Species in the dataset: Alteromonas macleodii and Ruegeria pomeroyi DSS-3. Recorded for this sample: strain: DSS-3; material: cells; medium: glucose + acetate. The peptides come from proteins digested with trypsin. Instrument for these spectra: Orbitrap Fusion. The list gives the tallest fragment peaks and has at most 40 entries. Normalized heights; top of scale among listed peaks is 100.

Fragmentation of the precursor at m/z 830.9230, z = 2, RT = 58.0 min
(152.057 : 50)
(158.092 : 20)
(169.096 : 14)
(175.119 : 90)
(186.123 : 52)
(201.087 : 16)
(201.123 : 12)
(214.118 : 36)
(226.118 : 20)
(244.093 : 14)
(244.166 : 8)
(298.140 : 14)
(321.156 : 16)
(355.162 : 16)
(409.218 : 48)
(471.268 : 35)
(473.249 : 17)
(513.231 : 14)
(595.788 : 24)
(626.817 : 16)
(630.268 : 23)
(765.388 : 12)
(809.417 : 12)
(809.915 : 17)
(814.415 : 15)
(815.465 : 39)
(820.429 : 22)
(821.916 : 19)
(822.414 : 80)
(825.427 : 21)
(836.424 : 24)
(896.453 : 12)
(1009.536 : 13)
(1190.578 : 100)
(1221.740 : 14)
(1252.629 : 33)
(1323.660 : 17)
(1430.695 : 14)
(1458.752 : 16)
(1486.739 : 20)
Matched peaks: 175.12 -> y1; 409.22 -> y3; 765.39 -> y6; 836.42 -> y7; 1190.58 -> y10; 595.79 -> y10 2+; 214.12 -> b2; 471.27 -> b4; 825.43 -> b7; 896.45 -> b8; 1009.54 -> b9; 1252.63 -> b11; 626.82 -> b11 2+; 1323.66 -> b12; 1486.74 -> b13; 158.09 -> y1-NH3; 321.16 -> y2-NH3; 1430.70 -> y12-NH3; 298.14 -> b3-NH3; 186.12 -> a2; 821.92 -> parent-H2O 2+; 822.41 -> parent-NH3 2+; 201.09 -> int(EA); 201.12 -> int(VT); 226.12 -> int(PQ); 244.09 -> int(NE); 355.16 -> int(PQE)
Call: NVTRPQEALNEAYR [99%]
Precursor error: -0.9 ppm | Explained intensity: 75% | Cleavages seen: 8 of 13 | From protein: Ubiquinone/menaquinone biosynthesis C-methyltransferase UbiE (ubiE, Q5LWU0) | Residues: 151-164 | Observed mass: 1659.831 Da